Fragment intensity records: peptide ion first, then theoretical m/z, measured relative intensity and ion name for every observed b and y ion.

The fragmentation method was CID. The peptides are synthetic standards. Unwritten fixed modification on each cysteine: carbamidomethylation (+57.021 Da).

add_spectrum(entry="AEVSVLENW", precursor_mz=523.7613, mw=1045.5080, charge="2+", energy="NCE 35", mass_to_charge=np.array([201.087, 205.097, 300.155, 319.140, 387.187, 448.183, 486.256, 561.267, 599.340, 660.335, 728.383, 747.367, 842.425, 846.436]), intensity=np.array([7, 31, 4, 25, 9, 39, 67, 100, 42, 7, 22, 6, 31, 6]), label=["b2", "y1", "b3", "y2", "b4", "y3", "b5", "y4", "b6", "y5", "b7", "y6", "b8", "y7"])

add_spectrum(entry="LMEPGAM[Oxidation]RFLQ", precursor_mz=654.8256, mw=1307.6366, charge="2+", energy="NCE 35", mass_to_charge=np.array([245.132, 260.160, 355.686, 374.174, 391.205, 407.229, 419.716, 451.715, 468.242, 471.227, 525.249, 528.249, 532.763, 563.330, 581.791, 598.284, 599.286, 710.365, 746.321, 781.403, 838.424, 902.422, 935.477, 1049.491, 1064.519, 1162.575, 1195.560]), intensity=np.array([9, 3, 1, 12, 1, 1, 1, 1, 100, 1, 2, 1, 13, 5, 16, 2, 3, 6, 2, 2, 3, 2, 55, 4, 6, 13, 1]), label=["b2", "y2", "y5++", "b3", "y6++", "y3", "y7++", "b8++", "y8++", "b4", "b9++", "b5", "y9++", "y4", "b10++", "y10++", "b6", "y5", "b7", "y6", "y7", "b8", "y8", "b9", "y9", "b10", "y10"])

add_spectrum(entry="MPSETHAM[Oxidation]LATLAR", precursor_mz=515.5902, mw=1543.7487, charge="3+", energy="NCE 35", mass_to_charge=np.array([175.119, 180.124, 229.101, 246.156, 266.166, 316.133, 322.708, 342.145, 359.240, 377.663, 396.226, 431.744, 445.175, 451.181, 460.288, 507.723, 531.325, 543.241, 546.223, 550.798, 593.765, 615.319, 644.409, 650.307, 658.835, 683.282, 685.826, 707.361, 754.319, 791.444, 862.482, 901.354, 999.540, 1014.438, 1100.588]), intensity=np.array([1, 1, 3, 1, 1, 1, 1, 1, 1, 2, 1, 4, 2, 6, 6, 6, 6, 2, 4, 10, 1, 3, 5, 3, 35, 4, 4, 100, 1, 2, 1, 1, 1, 1, 1]), label=["y1", "y3++", "b2", "y2", "y5++", "b3", "y6++", "b6++", "y3", "b7++", "y7++", "y8++", "b4", "b8++", "y4", "b9++", "y5", "b10++", "b5", "y10++", "b11++", "y11++", "y6", "b12++", "y12++", "b6", "b13++", "y13++", "b7", "y7", "y8", "b8", "y9", "b9", "y10"])

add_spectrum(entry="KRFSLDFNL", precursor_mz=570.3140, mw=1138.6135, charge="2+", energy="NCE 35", mass_to_charge=np.array([246.145, 285.203, 316.698, 374.211, 393.213, 432.272, 447.745, 504.767, 508.240, 519.304, 621.324, 632.388, 708.356, 747.415, 855.425, 894.483, 1008.526, 1011.526]), intensity=np.array([11, 5, 1, 8, 30, 3, 10, 100, 2, 2, 1, 16, 1, 97, 3, 26, 3, 5]), label=["y2", "b2", "b5++", "b6++", "y3", "b3", "b7++", "b8++", "y4", "b4", "y5", "b5", "y6", "b6", "y7", "b7", "b8", "y8"])

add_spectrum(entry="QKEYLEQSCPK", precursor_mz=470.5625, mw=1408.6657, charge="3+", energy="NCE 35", mass_to_charge=np.array([129.084, 147.113, 244.166, 246.118, 257.161, 275.137, 310.147, 331.679, 374.668, 386.203, 396.200, 404.196, 431.210, 460.230, 491.228, 503.746, 512.742, 549.267, 577.263, 583.761, 619.287, 641.311, 662.351, 748.329, 791.393, 861.413, 919.452, 1006.484, 1024.477, 1153.519, 1166.515]), intensity=np.array([1, 1, 17, 1, 1, 1, 21, 12, 14, 2, 39, 14, 6, 18, 69, 5, 2, 4, 3, 3, 100, 8, 8, 26, 8, 1, 1, 1, 1, 1, 1]), label=["b2++", "y1", "y2", "y4++", "b2", "b4++", "y5++", "b5++", "y6++", "b3", "b6++", "y3", "y7++", "b7++", "y4", "b8++", "y8++", "b4", "y9++", "b9++", "y5", "y10++", "b5", "y6", "b6", "y7", "b7", "b8", "y8", "y9", "b9"])

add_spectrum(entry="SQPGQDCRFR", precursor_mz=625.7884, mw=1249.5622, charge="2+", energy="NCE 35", mass_to_charge=np.array([175.119, 216.098, 313.151, 322.187, 370.172, 377.177, 441.206, 465.198, 469.717, 478.288, 498.231, 518.243, 582.272, 613.258, 638.319, 753.346, 773.288, 881.405, 929.389, 938.426, 1035.479, 1076.458]), intensity=np.array([1, 7, 1, 7, 1, 1, 1, 1, 1, 2, 2, 100, 4, 7, 52, 3, 1, 1, 4, 1, 7, 7]), label=["y1", "b2", "b3", "y2", "b4", "y5++", "y6++", "b8++", "y7++", "y3", "b5", "y8++", "y9++", "b6", "y4", "y5", "b7", "y6", "b8", "y7", "y8", "b9"])

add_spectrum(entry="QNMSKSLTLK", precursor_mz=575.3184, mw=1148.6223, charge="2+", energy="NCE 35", mass_to_charge=np.array([243.109, 260.197, 281.184, 295.142, 338.658, 345.231, 361.245, 374.149, 395.200, 454.268, 461.181, 474.329, 502.266, 511.289, 561.361, 589.276, 676.308, 689.456, 776.488, 789.392, 890.440, 907.528, 1003.524, 1021.571]), intensity=np.array([7, 20, 3, 1, 3, 3, 23, 9, 2, 17, 8, 28, 26, 22, 100, 4, 5, 21, 35, 10, 12, 19, 25, 11]), label=["b2", "y2", "y5++", "b5++", "b6++", "y6++", "y3", "b3", "b7++", "y8++", "b4", "y4", "b9++", "y9++", "y5", "b5", "b6", "y6", "y7", "b7", "b8", "y8", "b9", "y9"])

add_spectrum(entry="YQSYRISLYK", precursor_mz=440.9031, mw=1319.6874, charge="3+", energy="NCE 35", mass_to_charge=np.array([147.113, 212.134, 255.650, 292.129, 310.176, 312.192, 349.666, 379.161, 390.242, 406.208, 423.260, 449.725, 471.774, 506.267, 510.292, 515.290, 542.225, 579.319, 587.798, 623.376, 698.326, 779.477, 811.410, 898.442, 1011.526, 1029.573]), intensity=np.array([3, 1, 1, 18, 1, 1, 1, 1, 1, 1, 5, 1, 6, 3, 1, 100, 1, 19, 1, 1, 1, 1, 1, 1, 1, 1]), label=["y1", "y3++", "y4++", "b2", "y2", "y5++", "b5++", "b3", "y6++", "b6++", "y3", "b7++", "y7++", "b8++", "y4", "y8++", "b4", "y9++", "b9++", "y5", "b5", "y6", "b6", "b7", "b8", "y8"])

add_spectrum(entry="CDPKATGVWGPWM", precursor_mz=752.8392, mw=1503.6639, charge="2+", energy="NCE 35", mass_to_charge=np.array([276.065, 336.138, 337.152, 365.663, 373.118, 415.197, 433.190, 490.212, 501.213, 508.237, 536.748, 572.250, 585.274, 615.310, 672.824, 673.297, 676.291, 678.314, 730.319, 775.360, 829.387, 832.381, 933.429, 1004.466, 1015.467, 1072.488, 1132.561, 1169.541, 1229.614, 1344.641, 1355.620]), intensity=np.array([7, 6, 1, 1, 2, 1, 25, 34, 5, 4, 6, 11, 8, 100, 6, 21, 68, 57, 16, 3, 59, 11, 8, 8, 49, 35, 2, 2, 21, 1, 1]), label=["b2", "y2", "b6++", "b7++", "b3", "b8++", "y3", "y4", "b4", "b9++", "b10++", "b5", "b11++", "y11++", "y12++", "b6", "y5", "b12++", "b7", "y6", "b8", "y7", "y8", "y9", "b9", "b10", "y10", "b11", "y11", "y12", "b12"])